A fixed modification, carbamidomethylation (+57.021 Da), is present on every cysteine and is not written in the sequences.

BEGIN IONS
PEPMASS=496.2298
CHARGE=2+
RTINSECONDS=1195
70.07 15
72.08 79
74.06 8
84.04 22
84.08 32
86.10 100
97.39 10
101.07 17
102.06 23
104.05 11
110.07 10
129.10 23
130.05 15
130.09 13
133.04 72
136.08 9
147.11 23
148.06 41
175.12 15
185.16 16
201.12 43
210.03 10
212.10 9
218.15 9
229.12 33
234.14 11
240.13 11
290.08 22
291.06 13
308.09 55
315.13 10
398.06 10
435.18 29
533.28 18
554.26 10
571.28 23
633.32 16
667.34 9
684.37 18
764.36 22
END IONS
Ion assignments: y1 +E (148.06) | y2 +C (308.09) | b5 (571.28) | b6 +I (684.37) | y1-H2O (130.05) | y2-H2O (290.08) | b2-NH3 (240.13) | b5-NH3 (554.26) | b6-NH3 (667.34) | internal-QDA (315.13) | immonium E-H2O (84.04) | immonium K-NH3 (84.08) | immonium L/I (86.10) | immonium Q (101.07) | immonium E (102.06) | immonium C(cam) (133.04)
Sequences that fit: {"KQDAQICE": "moderate, 75%"}
Neutral mass: 990.445 Da

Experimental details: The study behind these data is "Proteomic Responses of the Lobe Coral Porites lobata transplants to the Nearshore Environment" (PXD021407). The sample is from Porites lobata. The sample: material: coral fragment; extract: host S9 post-mitochondrial protein fraction, tryptic digest. Peptides were generated by digestion with trypsin. Run on Q Exactive, fragmented with HCD.